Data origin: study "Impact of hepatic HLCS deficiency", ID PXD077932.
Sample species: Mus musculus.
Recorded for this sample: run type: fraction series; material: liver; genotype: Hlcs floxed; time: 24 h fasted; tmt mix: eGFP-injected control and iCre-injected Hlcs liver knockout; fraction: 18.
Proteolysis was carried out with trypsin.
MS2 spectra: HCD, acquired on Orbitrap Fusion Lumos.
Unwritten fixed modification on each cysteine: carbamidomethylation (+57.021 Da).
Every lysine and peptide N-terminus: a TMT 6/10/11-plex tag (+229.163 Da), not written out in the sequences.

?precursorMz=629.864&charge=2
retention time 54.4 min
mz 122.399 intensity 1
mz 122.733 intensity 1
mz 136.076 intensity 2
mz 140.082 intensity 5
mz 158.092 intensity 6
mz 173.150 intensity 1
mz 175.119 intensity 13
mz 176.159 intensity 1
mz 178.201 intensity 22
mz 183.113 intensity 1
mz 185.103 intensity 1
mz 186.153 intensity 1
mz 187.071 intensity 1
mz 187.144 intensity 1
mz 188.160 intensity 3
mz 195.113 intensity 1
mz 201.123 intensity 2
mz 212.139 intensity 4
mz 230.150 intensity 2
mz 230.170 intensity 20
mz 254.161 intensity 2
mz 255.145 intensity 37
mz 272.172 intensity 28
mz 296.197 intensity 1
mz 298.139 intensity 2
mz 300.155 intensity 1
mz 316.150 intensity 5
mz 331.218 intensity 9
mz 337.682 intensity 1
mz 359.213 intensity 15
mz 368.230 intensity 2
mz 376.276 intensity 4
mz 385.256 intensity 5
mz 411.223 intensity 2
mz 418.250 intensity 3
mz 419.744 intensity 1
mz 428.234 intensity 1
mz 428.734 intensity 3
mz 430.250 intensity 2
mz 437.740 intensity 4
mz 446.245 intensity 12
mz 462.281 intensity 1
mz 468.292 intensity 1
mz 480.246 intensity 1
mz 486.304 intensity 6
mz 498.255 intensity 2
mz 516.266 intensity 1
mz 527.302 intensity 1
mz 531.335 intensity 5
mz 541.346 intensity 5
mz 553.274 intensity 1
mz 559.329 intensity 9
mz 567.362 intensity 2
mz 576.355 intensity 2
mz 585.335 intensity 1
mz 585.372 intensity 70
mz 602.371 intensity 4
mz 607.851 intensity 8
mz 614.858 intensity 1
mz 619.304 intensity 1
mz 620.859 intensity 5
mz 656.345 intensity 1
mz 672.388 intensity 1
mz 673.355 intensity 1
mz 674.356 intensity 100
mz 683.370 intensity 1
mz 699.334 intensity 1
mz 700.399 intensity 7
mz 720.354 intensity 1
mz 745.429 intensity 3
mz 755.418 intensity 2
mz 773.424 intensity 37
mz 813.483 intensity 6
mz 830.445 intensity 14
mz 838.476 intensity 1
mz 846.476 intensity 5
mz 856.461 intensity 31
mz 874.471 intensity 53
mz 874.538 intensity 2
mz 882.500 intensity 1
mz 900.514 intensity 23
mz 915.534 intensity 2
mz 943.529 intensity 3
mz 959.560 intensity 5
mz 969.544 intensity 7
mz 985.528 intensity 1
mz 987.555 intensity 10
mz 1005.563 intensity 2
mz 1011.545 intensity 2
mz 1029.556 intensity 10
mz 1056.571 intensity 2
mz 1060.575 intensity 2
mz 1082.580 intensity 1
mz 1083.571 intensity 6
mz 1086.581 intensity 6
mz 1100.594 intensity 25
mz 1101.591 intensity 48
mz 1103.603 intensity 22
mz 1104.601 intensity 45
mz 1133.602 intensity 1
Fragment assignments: 175.119 y1 +R; 272.172 y2 +P; 385.256 y3 +I; 486.304 y4 +T; 585.372 y5 +V; 700.399 y6 +D; 813.483 y7 +L; 900.514 y8 +S; 359.213 b1 +E; 446.245 b2 +S; 559.329 b3 +L; 674.356 b4 +D; 773.424 b5 +V; 874.471 b6 +T; 987.555 b7 +I; 158.092 y1-NH3; 254.161 y2-H2O; 255.145 y2-NH3; 368.230 y3-NH3; 468.292 y4-H2O; 567.362 y5-H2O; 683.370 y6-NH3; 882.500 y8-H2O; 428.234 b2-H2O; 656.345 b4-H2O; 755.418 b5-H2O; 856.461 b6-H2O; 969.544 b7-H2O; 331.218 a1; 418.250 a2; 531.335 a3; 745.429 a5; 846.476 a6; 959.560 a7; 620.859 precursor-H2O²⁺; 183.113 int(SL-H2O); 201.123 int(SL); 298.139 int(SLD-H2O); 316.150 int(SLD); 230.170 whole tag
Best match: ESLDVTIPR
How sure: confident
Monoisotopic mass: 1257.7132 Da
Bond coverage: 8 of 8
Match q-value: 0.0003
Precursor neutral mass: 1257.713 Da
Order taken from the database: none